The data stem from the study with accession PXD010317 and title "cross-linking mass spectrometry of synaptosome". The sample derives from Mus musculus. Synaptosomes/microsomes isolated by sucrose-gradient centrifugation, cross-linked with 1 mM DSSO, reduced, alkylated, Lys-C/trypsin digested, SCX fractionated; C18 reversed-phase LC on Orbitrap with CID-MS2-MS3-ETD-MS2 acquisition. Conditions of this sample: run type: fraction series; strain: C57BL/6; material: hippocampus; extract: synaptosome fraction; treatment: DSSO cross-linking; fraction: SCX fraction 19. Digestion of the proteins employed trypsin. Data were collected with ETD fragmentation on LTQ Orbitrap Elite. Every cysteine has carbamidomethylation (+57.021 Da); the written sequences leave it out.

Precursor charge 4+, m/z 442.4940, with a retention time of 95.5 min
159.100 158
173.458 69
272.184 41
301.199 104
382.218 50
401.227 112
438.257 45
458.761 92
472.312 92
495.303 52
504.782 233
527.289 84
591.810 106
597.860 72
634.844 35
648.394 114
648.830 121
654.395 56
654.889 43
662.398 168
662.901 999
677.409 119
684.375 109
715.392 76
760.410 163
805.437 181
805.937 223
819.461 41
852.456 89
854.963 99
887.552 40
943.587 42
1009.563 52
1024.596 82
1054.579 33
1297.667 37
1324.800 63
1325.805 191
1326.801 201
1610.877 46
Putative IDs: {"DLLINEHRYPVEIR": "near certain, 99%"}
PTMs: none; Molecular formula: C79H127N23O23; Calculated mass: 1765.9475 Da; Error: -0.4 ppm; Share of listed intensity explained: 42%; Bond coverage: 9 of 13; Neutral mass: 1765.947 Da; Order taken from the database: D1-I4, Y9-P10
Peak identities: z1 = 159.100, z2 = 272.184, z3 = 401.227, z7++ = 458.761, c4 = 472.312, c8++ = 504.782, z8++ = 527.289, z9++ = 591.810, c10++ = 634.844, z10++ = 648.830, c11++ = 684.375, c6 = 715.392, z6 = 760.410, c13++ = 805.437, c13++ M+1 = 805.937, c7 = 852.456, z8+H = 1054.579, z10+H = 1297.667